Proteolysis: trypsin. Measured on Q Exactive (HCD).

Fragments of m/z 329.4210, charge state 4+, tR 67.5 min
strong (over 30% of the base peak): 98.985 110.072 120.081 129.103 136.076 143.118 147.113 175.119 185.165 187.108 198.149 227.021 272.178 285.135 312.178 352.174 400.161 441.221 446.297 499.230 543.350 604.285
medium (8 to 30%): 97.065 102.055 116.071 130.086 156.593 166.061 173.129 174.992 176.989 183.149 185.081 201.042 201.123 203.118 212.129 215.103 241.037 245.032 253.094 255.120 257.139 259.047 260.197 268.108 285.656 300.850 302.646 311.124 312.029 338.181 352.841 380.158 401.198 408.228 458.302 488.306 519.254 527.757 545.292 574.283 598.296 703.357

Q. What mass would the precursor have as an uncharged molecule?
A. From (m/z − 1.00728) × 4 we get 1313.655 Da.

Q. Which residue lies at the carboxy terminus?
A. Arginine, R.

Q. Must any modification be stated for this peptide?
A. No, none to report.

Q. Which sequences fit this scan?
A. LFHDVVYEHR (prob. 0.99)

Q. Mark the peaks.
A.
102.055: E immonium
110.072: H immonium
120.081: F immonium
136.076: Y immonium
156.593: y2++
175.119: y1
302.646: y4++
312.178: y2
400.161: FHD internal
401.198: y9+++
441.221: y3
499.230: FHDV internal
527.757: y8++
604.285: y4
703.357: y5